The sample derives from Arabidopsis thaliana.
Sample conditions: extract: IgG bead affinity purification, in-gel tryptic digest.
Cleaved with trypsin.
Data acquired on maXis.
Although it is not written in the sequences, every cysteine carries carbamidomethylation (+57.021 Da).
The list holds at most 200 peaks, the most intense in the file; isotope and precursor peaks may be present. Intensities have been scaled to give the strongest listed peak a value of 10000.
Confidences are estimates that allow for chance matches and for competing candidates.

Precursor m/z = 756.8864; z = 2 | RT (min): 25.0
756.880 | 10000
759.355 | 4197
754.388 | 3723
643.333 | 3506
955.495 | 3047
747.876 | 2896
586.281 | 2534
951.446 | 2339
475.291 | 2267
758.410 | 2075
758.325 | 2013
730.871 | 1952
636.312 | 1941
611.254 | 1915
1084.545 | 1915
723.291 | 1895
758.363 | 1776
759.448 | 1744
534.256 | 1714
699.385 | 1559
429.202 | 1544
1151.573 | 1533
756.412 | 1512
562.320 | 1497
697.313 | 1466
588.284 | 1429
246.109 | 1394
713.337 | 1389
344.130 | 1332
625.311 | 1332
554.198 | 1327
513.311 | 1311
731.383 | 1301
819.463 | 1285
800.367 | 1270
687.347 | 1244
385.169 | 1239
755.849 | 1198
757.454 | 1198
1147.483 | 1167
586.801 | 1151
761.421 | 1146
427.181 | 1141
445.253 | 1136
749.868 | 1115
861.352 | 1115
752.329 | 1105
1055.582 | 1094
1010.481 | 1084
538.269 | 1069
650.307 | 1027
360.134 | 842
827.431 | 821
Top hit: LDISEQQHSIQSK - 99%
Modified residues: none
Elemental formula: C63H105N19O24
Precursor mass error: +0.2 ppm
Backbone bonds with an ion: 8 of 12
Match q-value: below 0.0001
Order not shown by the fragments: L1-I3, Q11-K13
Interpreted peaks: 475.291 y4, 562.320 y5, 699.385 y6, 827.431 y7, 955.495 y8, 1084.545 y9, 586.281 y10 2+, 951.446 b8, 1151.573 b10, 534.256 y9-NH3 2+, 747.876 precursor-H2O 2+